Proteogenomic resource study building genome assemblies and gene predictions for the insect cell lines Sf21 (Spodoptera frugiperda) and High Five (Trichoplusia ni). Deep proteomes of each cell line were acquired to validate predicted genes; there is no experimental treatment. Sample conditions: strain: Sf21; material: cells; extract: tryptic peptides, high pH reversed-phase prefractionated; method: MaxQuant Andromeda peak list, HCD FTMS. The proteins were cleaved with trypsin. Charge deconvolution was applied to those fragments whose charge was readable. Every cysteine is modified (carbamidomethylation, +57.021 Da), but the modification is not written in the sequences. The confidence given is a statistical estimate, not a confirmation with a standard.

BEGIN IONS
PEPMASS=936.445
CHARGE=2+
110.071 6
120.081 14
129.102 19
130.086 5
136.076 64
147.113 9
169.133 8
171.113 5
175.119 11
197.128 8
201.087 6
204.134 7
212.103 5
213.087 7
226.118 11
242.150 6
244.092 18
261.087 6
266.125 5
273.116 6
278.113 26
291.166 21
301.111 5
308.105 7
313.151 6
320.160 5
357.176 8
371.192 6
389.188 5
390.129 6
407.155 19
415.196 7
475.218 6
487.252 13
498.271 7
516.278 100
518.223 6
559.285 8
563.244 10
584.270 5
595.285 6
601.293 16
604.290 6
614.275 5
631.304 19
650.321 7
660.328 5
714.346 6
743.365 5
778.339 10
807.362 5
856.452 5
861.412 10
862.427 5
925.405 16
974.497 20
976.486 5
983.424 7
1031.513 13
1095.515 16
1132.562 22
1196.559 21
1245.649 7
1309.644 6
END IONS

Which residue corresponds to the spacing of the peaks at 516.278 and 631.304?
The two peaks differ by 115.026; this matches aspartate (D), residue mass 115.027.

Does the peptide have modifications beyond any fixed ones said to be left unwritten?
Yes. Reportable: oxidation on M11.

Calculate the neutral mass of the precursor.
It is 1870.875 Da, since (m/z − 1.00728) × 2 gives that value.

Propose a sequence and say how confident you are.
GVYNEITGLFM(ox)DPQSGK (0.99)

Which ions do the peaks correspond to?
120.081 Imm-F, 129.102 a2, 130.086 y1-NH3, 136.076 Imm-Y, 147.113 y1, 171.113 int GL, 204.134 y2, 213.087 int DP, 226.118 int PQ, 244.092 int NE, 278.113 int YN, 291.166 y3, 313.151 int PQS, 320.160 b3, 357.176 int NEI, 407.155 int YNE, 498.271 y5-H2O, 516.278 y5, 563.244 b5, 614.275 y6-NH3, 631.304 y6, 778.339 y7, 861.412 y8-CH4SO, 925.405 y8, 974.497 y9-CH4SO, 1031.513 y10-CH4SO, 1095.515 y10, 1132.562 y11-CH4SO, 1196.559 y11, 1245.649 y12-CH4SO, 1309.644 y12

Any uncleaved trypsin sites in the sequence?
There are none.